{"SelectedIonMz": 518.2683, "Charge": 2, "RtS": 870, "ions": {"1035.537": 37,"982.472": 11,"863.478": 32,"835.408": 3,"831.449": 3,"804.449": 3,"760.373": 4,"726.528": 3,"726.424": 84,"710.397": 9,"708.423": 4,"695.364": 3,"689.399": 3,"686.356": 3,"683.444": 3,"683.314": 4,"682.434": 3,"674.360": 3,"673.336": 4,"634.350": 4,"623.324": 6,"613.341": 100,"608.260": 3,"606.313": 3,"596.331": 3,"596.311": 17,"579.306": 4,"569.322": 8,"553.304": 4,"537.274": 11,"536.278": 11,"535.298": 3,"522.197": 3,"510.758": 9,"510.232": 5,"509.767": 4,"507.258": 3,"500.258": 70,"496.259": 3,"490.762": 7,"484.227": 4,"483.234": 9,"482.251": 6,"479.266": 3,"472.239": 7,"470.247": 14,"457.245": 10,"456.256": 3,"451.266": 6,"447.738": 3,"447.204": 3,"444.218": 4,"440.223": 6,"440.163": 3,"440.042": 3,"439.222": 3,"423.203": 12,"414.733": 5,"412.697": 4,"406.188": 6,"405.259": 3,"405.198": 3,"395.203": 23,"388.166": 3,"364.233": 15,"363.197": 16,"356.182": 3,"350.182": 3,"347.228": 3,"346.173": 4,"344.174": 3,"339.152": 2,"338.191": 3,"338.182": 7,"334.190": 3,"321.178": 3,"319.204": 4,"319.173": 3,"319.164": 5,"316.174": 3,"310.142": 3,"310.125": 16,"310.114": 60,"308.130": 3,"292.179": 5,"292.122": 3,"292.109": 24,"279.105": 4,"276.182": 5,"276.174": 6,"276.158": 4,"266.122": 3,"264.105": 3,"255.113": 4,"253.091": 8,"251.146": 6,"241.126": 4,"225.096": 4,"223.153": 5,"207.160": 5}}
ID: GDHLLHSTR (0.99)
Monoisotopic mass: 1034.5257 Da
Precursor error: -3.6 ppm
Matched intensity: 62%
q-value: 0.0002
Protein match: Chaperone protein DnaK (dnaK, P0A6Z0)
Protein's organism: Escherichia coli
Observed mass: 1034.522 Da
Order not shown by the fragments: G1-D2, T8-R9
Peaks accounted for: 613.341 y5 | 726.424 y6 | 500.258 y4 | 310.114 b3 | 1035.537 p | 863.478 y7 | 292.109 b3-H2O | 395.203 a4 | 596.311 y5-NH3 | 363.197 y3 | 364.233 internal HLL | 423.203 b4 | 536.278 b5 | 483.234 y4-NH3 | 253.091 internal DH | 338.182 internal LHS | 451.266 internal LLHS | 482.251 y4-H2O | 225.096 internal HS | 673.336 b6 | 708.423 y6-H2O | 346.173 y3-NH3 | 760.373 b7

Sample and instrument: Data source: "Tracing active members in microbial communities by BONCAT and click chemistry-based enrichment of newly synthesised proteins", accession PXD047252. Organisms in this study: Saccharomyces cerevisiae and Escherichia coli str. K-12 substr. W3110. Sample details: extract: newly synthesised protein eluate (amino acid-blocked streptavidin beads). Peptides were produced with trypsin as the protease. Source instrument: Bruker Daltonics timsTOF series.